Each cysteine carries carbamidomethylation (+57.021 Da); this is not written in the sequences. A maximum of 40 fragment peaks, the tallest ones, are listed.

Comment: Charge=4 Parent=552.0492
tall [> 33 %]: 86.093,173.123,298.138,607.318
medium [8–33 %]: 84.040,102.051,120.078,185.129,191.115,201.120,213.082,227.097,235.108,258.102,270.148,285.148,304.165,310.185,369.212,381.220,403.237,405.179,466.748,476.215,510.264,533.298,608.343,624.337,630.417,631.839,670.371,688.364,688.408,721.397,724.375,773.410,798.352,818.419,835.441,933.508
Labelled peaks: 381.220: y3 | 191.115: y3++ | 510.264: y4 | 607.318: y5 | 304.165: y5++ | 466.748: y8++ | 270.148: b3-H2O
Call: SLSVLSSSTIIANPDIPEAYK (90%)
Formula: C98H161N23O34 | Monoisotopic mass: 2204.1576 Da | Explained intensity: 21% | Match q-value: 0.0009

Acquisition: Sample from Homo sapiens. The sample: strain: 414C2 induced pluripotent stem cell line; material: cells. The protein sample was treated with trypsin for digestion. Instrument | TripleTOF 5600.